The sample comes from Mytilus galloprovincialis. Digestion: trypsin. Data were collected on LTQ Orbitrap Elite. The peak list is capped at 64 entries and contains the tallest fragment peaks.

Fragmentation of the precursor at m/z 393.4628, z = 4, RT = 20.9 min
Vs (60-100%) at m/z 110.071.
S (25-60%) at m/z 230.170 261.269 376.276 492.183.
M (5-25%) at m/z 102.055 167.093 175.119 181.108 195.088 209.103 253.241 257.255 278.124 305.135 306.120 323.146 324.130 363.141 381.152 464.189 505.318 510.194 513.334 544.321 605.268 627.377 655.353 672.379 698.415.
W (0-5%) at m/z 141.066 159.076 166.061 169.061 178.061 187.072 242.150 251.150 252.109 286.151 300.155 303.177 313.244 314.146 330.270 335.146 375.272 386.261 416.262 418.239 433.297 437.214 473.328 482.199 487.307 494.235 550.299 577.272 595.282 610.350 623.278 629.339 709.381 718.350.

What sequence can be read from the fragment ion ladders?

The neutral mass is 1569.822 Da for the 4+ precursor at m/z 393.4628.

For the y series, read from the C-terminus and start from water plus a proton (19.018):
y1 376.276: +357.258 = K(+229.16)
y2 513.334: +137.058 = H
y3 627.377: +114.043 = N
y4 698.415: +71.038 = A
The gap from the last y ion to the whole peptide (MH+) is 872.41, which corresponds to a gap (residues unknown)

From a start of one proton (1.007), the b ions read from the N-terminal end:
b 187.072: +186.065 = perhaps W, or A + D, or E + G (order unknown)
b 324.130: +137.058 = H
b 381.152: +57.022 = G
b 510.194: +129.042 = E
b 623.278: +113.084 = L/I

b 623.278 plus y 698.415 differs from the neutral mass plus two protons by 250.14 = perhaps H + L/I (order unknown)

Together the steps give [186.065 Da]HGEL[250.14 Da]ANHK[+229.1629], with each open stretch written as its mass. Each L may be isoleucine.

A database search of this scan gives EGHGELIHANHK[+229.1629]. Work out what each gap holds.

EG accounts for the 186.065 gap (calc. 186.064).
IH accounts for the 250.14 gap (calc. 250.143).
The whole peptide comes to 1569.821 Da, against 1569.822 measured.

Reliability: 99%
Matched peaks:
| m/z | ion |
|---|---|
| 102.055 | a1 |
| 110.071 | imm. H |
| 159.076 | a2 |
| 167.093 | internal GH-CO |
| 169.061 | b2-H2O |
| 181.108 | internal HA-CO |
| 187.072 | b2 |
| 195.088 | internal GH |
| 209.103 | internal HA |
| 230.170 | intact tag |
| 251.150 | internal IH |
| 252.109 | internal NH |
| 300.155 | internal GEL |
| 306.120 | b3-H2O |
| 323.146 | internal HAN |
| 324.130 | b3 |
| 363.141 | b4-H2O |
| 376.276 | y1 |
| 381.152 | b4 |
| 418.239 | y5 2+ |
| 437.214 | b8 2+ |
| 482.199 | a5 |
| 492.183 | b5-H2O |
| 510.194 | b5 |
| 513.334 | y2 |
| 595.282 | a6 |
| 605.268 | b6-H2O |
| 610.350 | y3-NH3 |
| 623.278 | b6 |
| 627.377 | y3 |
| 698.415 | y4 |
| 718.350 | b7-H2O |